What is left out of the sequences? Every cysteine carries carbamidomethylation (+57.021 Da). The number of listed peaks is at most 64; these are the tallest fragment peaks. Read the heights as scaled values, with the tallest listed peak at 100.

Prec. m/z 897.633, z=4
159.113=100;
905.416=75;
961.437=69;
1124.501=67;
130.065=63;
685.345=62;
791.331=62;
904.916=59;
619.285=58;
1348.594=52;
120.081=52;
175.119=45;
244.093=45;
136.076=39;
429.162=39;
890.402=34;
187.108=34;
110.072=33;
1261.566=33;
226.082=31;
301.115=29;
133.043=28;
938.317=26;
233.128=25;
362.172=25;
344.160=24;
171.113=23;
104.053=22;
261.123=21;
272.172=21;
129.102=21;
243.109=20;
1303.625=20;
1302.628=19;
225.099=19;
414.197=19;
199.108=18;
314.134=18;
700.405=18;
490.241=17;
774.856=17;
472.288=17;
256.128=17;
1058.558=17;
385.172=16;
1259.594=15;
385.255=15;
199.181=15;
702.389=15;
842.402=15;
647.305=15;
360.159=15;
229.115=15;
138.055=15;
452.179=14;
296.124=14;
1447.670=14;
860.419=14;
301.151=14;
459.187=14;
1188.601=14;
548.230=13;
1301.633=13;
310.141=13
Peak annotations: 159.113 is a2, 905.416 is y15^2 M+1, 961.437 is y8, 1124.501 is y9, 791.331 is y6, 904.916 is y15^2, 619.285 is y4, 1348.594 is y11, 120.081 is imm F, 175.119 is y1, 244.093 is int. NE, 136.076 is imm Y, 429.162 is int. PTDD, 890.402 is y7, 187.108 is b2, 110.072 is imm H, 1261.566 is y10, 226.082 is int. NE-H2O, 301.115 is int. NEG, 133.043 is imm C(cam), 233.128 is int. PY-CO, 362.172 is int. PYT, 344.160 is int. PYT-H2O, 171.113 is int. GL, 261.123 is int. PY, 243.109 is int. NQ, 225.099 is int. SH, 414.197 is int. NEGL, 199.108 is int. PT, 314.134 is int. PTD, 490.241 is y3, 774.856 is y13^2, 842.402 is b8, 360.159 is int. FDP, 296.124 is int. PTD-H2O, 1447.670 is y12, 301.151 is b3
Candidates:
* SVNEGLNQPTDDSCFDPYTVSHYAVGDEWER (0.90)
Chemical formula: C154H219N41O57S
Monoisotopic mass: 3586.5219 Da
Matched intensity: 71%
Source protein: Fibronectin (FN1, P02751)
Protein's organism: Homo sapiens
Neutral mass: 3586.503 Da
Order not fixed by the main ion series: S1-V2, E4-Q8, P9-D16, P17-Y18, G26-D27, W29-E30

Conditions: This sample is of Homo sapiens origin. Sample details: material: cell culture supernatant; extract: secreted protein fraction; treatment: interleukin 1-beta; method: data-dependent LC-MS/MS, Q Exactive, label-free. Fragmentation was done with HCD.